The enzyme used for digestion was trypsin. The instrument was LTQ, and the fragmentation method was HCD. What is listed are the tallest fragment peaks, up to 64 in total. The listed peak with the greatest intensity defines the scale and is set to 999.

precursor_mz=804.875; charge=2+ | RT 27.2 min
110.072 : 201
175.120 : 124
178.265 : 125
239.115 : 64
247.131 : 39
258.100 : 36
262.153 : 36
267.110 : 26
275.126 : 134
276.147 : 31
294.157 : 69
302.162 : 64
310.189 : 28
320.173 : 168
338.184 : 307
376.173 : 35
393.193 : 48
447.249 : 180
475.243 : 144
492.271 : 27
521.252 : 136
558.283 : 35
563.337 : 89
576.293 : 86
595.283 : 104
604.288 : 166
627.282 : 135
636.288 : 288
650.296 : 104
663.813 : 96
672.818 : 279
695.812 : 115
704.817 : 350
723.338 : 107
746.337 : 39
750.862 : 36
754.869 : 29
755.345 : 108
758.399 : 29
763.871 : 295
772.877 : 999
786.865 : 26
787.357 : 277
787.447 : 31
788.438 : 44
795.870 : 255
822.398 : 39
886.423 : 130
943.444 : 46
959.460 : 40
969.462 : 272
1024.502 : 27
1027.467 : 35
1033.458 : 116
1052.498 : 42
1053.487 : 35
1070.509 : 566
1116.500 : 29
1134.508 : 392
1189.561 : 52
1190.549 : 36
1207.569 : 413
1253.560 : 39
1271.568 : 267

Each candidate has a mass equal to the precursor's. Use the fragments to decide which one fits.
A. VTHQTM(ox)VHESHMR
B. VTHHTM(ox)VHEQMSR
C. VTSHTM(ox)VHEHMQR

Choice B, VTHHTM(ox)VHEQMSR.

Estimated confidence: confident
Matched peaks:
p-CH4SO++ 772.877
y9-CH4SO+ 1070.509
y10-CH4SO+ 1207.569
y9+ 1134.508
y11++ 704.817
b3+ 338.184
y10++ 636.288
y11-CH4SO++ 672.818
y6+ 787.357
y8-CH4SO+ 969.462
y10+ 1271.568
p-H2O++ 795.870
imm. H 110.072
a4+ 447.249
b3-H2O+ 320.173
y10-CH4SO++ 604.288
b4+ 475.243
y4+ 521.252
y10-H2O++ 627.282
int HH 275.126
y7+ 886.423
y1+ 175.120
y8+ 1033.458
y11-H2O++ 695.812
y12++ 755.345
y12-CH4SO++ 723.338
y5+ 650.296
b5+ 576.293
int TH 239.115
y3+ 393.193
b8+ 959.460
int HH-CO 247.131
b7+ 822.398
y12-H2O++ 746.337
y10-H2O+ 1253.560
y2+ 262.153
b5-H2O+ 558.283
int THH 376.173
b7-CH4SO+ 758.399
y9-H2O+ 1116.500
a3+ 310.189
b9-CH4SO+ 1024.502
int HE 267.110